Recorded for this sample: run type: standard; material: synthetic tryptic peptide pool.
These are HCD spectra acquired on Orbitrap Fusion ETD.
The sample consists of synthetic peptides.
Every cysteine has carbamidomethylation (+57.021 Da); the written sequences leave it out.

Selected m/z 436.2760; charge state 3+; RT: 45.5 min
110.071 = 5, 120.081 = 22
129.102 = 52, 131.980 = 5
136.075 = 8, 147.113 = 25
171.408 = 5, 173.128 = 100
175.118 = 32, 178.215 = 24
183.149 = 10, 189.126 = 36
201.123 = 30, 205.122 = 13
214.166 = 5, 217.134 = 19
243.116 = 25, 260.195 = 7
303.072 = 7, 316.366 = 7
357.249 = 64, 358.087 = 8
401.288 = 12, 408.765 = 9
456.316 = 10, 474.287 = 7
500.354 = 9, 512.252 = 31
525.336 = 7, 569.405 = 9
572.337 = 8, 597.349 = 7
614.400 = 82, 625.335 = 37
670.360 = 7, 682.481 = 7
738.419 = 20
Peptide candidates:
1) KGYYIIIVPLK | 0.99
Error: +0.1 ppm; Order not shown by the fragments: K1-Y4
Peak assignments: y1 +K at 147.113, y2 +L at 260.195, y3 +P at 357.249, y4 +V at 456.316, y5 +I at 569.405, y6 +I at 682.481, b4 at 512.252, b5 +I at 625.335, b6 +I at 738.419, y1-H2O at 129.102, b10-NH3++ at 572.337, Y immonium at 136.075